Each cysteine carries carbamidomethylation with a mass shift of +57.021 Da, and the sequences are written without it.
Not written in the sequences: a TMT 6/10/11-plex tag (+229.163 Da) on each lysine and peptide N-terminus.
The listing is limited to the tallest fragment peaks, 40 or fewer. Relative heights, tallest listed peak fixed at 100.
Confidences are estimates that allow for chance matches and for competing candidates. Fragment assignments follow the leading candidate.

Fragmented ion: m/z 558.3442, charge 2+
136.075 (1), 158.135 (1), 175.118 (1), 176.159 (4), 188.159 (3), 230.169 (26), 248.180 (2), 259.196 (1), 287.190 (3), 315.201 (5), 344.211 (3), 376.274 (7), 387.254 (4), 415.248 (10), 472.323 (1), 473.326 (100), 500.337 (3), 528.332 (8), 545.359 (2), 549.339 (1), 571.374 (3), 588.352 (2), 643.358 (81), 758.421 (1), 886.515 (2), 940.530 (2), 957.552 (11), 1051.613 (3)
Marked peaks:
| m/z | ion |
|---|---|
| 376.27 | y1 +K |
| 473.33 | y2 +P |
| 588.35 | y3 +D |
| 287.19 | b1 +G |
| 344.21 | b2 +G |
| 415.25 | b3 +A |
| 528.33 | b4 +L |
| 643.36 | b5 +D |
| 259.20 | a1 |
| 387.25 | a3 |
| 500.34 | a4 |
| 549.34 | prec-H2O^2 |
| 230.17 | tag ion |
Leading candidate: GGALDPK (prob. 99%)
Elemental formula: C44[13C]8H88N10[15N]2O14
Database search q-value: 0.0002
Protein: creatine kinase (cytoplasmic creatine kinase, A7RQU9)
Location: 114-120
Protein's organism: Nematostella vectensis
Observed mass: 1114.674 Da
Order taken from the database: none

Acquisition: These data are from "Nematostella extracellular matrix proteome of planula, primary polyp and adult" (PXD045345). Sample from Nematostella vectensis. Recorded for this sample: material: decellularized mesoglea (extracellular matrix). Protein cleavage by trypsin. Acquired on Q Exactive.